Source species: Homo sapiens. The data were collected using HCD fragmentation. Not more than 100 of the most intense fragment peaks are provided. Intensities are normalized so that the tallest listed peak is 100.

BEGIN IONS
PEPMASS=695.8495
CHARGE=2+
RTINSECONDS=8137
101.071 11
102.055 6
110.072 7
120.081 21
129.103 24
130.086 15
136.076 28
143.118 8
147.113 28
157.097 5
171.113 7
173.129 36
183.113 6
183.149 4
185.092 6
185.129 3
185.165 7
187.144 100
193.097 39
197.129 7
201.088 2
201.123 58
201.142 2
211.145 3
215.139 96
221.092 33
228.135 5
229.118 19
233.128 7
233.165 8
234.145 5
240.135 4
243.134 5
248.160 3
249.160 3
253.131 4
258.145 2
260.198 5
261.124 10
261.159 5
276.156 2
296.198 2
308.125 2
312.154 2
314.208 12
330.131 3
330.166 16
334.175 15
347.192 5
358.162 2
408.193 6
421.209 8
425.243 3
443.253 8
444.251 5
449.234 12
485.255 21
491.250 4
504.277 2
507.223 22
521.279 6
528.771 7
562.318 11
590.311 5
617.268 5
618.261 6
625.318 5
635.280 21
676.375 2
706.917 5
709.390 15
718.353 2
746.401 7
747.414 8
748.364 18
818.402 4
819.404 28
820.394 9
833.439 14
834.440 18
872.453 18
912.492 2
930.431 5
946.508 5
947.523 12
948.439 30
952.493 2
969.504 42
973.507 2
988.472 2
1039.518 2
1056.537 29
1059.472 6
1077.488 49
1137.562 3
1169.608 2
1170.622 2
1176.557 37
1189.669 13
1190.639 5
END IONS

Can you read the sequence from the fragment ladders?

The precursor ion at m/z 695.8495 carries charge 2+, so its neutral mass is 1389.684 Da.

The y ladder begins at 19.018 (water plus a proton) and is read from the C-terminus:
y1 147.113: +128.095 = K
y2 276.156: +129.043 = E
y3 347.192: +71.036 = A
y4 507.223: +160.031 = C(+57.02)
y5 635.280: +128.057 = Q
y6 748.364: +113.084 = L/I
y7 819.404: +71.040 = A
y8 948.439: +129.035 = E
y9 1077.488: +129.049 = E
y10 1176.557: +99.069 = V
Last y ion to whole peptide (MH+): 214.13 = a gap that may be L/I + T (this step gives no order)

b series read N-terminus first; origin at a proton (1.007):
b2 215.139: +214.132 = a gap that may be L/I + T (this step gives no order)
b3 314.208: +99.069 = V
b4 443.253: +129.045 = E

Sequence with mass gaps: {214.132}VEEALQC(+57.02)AEK. Leu and Ile weigh the same, so both are written L.

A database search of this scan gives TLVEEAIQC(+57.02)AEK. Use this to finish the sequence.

214.132 = TL (calculated 214.132)
The peptide's calculated mass is 1389.681 Da.

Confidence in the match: high, 99%
Assigned peaks: y1 +K 147.113 | y2 +E 276.156 | y3 +A 347.192 | y4 +C(+57.02) 507.223 | y5 +Q 635.280 | y6 +I 748.364 | y7 +A 819.404 | y8 +E 948.439 | y9 +E 1077.488 | y10 +V 1176.557 | b2 +TL 215.139 | b3 +V 314.208 | b4 +E 443.253 | y1-H2O 129.103 | y1-NH3 130.086 | y2-H2O 258.145 | y3-NH3 330.166 | y5-H2O 617.268 | y5-NH3 618.261 | y8-H2O 930.431 | y9-H2O 1059.472 | b2-H2O 197.129 | b3-H2O 296.198 | b4-H2O 425.243 | b6-H2O 625.318 | a2 187.144 | int. AI 185.129 | int. EA 201.088 | int. VE-CO 201.123 | int. VE 229.118 | int. EEA 330.131 | int. VEE 358.162 | Imm-Q 101.071 | Imm-E 102.055